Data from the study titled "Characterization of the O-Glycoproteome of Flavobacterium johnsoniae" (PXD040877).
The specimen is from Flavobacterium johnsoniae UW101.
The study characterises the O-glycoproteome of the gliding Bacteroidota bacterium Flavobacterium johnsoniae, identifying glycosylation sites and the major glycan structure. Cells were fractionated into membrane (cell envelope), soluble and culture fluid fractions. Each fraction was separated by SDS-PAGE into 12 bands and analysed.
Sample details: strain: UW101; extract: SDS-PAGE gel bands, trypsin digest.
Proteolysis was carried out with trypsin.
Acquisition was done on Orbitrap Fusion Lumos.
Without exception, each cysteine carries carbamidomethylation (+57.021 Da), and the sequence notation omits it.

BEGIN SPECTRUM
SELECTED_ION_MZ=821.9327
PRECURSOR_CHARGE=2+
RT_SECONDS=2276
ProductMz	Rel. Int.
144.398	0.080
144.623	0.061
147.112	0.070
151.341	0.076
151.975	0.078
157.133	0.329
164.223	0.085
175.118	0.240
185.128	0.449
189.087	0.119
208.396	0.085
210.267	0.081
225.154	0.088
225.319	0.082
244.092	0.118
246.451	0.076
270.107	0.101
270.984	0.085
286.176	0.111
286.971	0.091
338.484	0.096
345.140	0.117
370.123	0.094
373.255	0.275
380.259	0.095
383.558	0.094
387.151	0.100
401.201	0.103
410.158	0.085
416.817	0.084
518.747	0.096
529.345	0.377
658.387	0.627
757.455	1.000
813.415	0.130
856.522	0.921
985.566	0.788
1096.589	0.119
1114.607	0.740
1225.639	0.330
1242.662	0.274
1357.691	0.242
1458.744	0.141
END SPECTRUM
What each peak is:
175.118	y1
373.255	y3
529.345	y5
658.387	y6
757.455	y7
856.522	y8
985.566	y9
1114.607	y10
1242.662	y11
1357.691	y12
1458.744	y13
185.128	b2
286.176	b3
401.201	b4
1096.589	y10-H2O
1225.639	y11-NH3
157.133	a2
813.415	p-NH3++
244.092	internal-DQ
345.140	internal-TDQ
387.151	internal-QEE
Best candidate: IATDQEEVVEGVVVR - 99%
PTMs: none | Formula: C70H119N19O26 | Calculated mass: 1641.8574 Da | Precursor error: -4.0 ppm | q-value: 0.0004 | Protein match: 30S ribosomal protein S1 (rpsA, A5FG81) | Protein positions: 44-58 | Organism: Flavobacterium johnsoniae | Precursor neutral mass: 1641.851 Da | Order not shown by the fragments: I1-A2, G11-V12